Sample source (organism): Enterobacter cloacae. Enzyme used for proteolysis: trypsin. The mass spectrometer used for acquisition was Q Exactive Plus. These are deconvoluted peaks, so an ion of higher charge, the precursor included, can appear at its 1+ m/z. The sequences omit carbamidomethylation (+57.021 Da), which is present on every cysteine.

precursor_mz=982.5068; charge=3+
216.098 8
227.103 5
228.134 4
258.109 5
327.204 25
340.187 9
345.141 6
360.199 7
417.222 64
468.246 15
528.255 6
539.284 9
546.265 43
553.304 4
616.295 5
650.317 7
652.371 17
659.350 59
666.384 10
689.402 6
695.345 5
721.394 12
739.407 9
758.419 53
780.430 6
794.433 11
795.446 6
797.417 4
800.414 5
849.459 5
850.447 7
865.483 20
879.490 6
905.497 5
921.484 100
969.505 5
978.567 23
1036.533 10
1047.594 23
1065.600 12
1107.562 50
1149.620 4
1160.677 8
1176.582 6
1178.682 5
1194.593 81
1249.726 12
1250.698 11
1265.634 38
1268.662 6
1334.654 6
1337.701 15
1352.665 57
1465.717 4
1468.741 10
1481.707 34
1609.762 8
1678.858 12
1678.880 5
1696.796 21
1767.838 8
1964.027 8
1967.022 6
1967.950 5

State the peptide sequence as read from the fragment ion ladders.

For precursor m/z 982.5068 and charge 3+: neutral mass 2944.499 Da.

Stepping through the y ions from the C-terminus, beginning from water plus a proton (19.018):
y(n) 360.199: +341.181 = residues left unassigned
y(n) 417.222: +57.023 = G
y(n) 546.265: +129.043 = E
y(n) 659.350: +113.085 = L/I
y(n) 758.419: +99.069 = V
y(n) 921.484: +163.065 = Y
y(n) 1107.562: +186.078 = W
y(n) 1194.593: +87.031 = S
y(n) 1265.634: +71.041 = A
y(n) 1352.665: +87.031 = S
y(n) 1481.707: +129.042 = E
y(n) 1609.762: +128.055 = Q
y(n) 1696.796: +87.034 = S
y(n) 1767.838: +71.042 = A
y(n) 1967.950: +200.112 = a mass that would fit L/I + S, or T + V
Remaining mass between the last y ion and MH+: 977.56 = residues left unassigned

b series, N-terminal residue first, counted from a proton (1.007):
b(n) 327.204: +326.197 = residues left unassigned
b(n) 553.304: +226.100 = a mass that would fit E + P
b(n) 666.384: +113.080 = L/I
b(n) 865.483: +199.099 = a mass that would fit A + Q
b(n) 978.567: +113.084 = L/I
b(n) 1065.600: +87.033 = S
b(n) 1178.682: +113.082 = L/I
b(n) 1249.726: +71.044 = A

Partial sequence: [326.197 Da][226.100 Da]L[199.099 Da]LSLASQESASWYVLEG[341.181 Da]. Leu and Ile weigh the same, so both are written L.

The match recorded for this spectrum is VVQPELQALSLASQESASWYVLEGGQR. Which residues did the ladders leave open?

VVQ weighs 326.195, for the gap of 326.197.
PE weighs 226.095, for the gap of 226.100.
QA weighs 199.096, for the gap of 199.099.
GQR weighs 341.181, for the gap of 341.181.
Whole peptide: calculated 2944.493 Da, measured 2944.499.

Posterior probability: 0.99
Ion assignments: 360.199 (y3), 417.222 (y4), 546.265 (y5), 659.350 (y6), 758.419 (y7), 921.484 (y8), 1107.562 (y9), 1194.593 (y10), 1265.634 (y11), 1352.665 (y12), 1481.707 (y13), 1609.762 (y14), 1696.796 (y15), 1767.838 (y16), 1967.950 (y18), 327.204 (b3), 553.304 (b5), 666.384 (b6), 865.483 (b8), 978.567 (b9), 1065.600 (b10), 1178.682 (b11), 1249.726 (b12), 528.255 (y5-H2O), 1176.582 (y10-H2O), 1334.654 (y12-H2O), 1047.594 (b10-H2O), 1160.677 (b11-H2O), 216.098 (int(SQ)), 227.103 (int(PE)), 228.134 (int(VQ)), 258.109 (int(QE)), 340.187 (int(PEL)), 345.141 (int(SQE)), 468.246 (int(QPEL)), 539.284 (int(PELQA)), 652.371 (int(PELQAL))